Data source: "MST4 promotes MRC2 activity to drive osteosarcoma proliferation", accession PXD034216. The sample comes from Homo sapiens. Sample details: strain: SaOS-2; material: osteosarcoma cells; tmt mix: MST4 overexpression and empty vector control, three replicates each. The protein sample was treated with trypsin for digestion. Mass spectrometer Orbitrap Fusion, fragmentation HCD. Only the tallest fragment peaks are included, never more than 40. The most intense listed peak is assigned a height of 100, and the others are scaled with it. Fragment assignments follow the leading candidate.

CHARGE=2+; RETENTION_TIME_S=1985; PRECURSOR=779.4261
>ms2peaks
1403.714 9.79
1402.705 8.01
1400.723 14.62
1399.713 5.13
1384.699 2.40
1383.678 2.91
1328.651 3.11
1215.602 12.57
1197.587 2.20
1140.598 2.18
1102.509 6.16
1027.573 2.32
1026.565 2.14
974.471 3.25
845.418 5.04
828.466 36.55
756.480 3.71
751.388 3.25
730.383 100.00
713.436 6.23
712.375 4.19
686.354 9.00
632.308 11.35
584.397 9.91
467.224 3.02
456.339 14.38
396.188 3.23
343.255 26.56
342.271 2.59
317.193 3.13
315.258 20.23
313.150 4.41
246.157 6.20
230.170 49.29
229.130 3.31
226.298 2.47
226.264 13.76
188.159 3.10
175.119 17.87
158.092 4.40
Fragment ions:
175.119,y1
246.157,y2
317.193,y3
730.383,y7
845.418,y8
1102.509,y10
1215.602,y11
343.255,b1
456.339,b2
584.397,b3
713.436,b4
828.466,b5
1026.565,b7
1140.598,b8
158.092,y1-NH3
229.130,y2-NH3
712.375,y7-H2O
1197.587,y11-H2O
315.258,a1
313.150,internal-PTN
230.170,whole tag
1027.573,b7 M+1
Best hit: [TMT6plex]-ILQEDPTNTAAR (confidence 0.99)
Modifications: a TMT 6/10/11-plex tag on the N-terminus
Chemical formula: C63[13C]4H113N18[15N]O23
Precursor mass error: +1.0 ppm
Intensity explained: 76%
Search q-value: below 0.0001
Source protein: ER membrane protein complex subunit 2 (EMC2, Q15006)
Position in protein: 113-124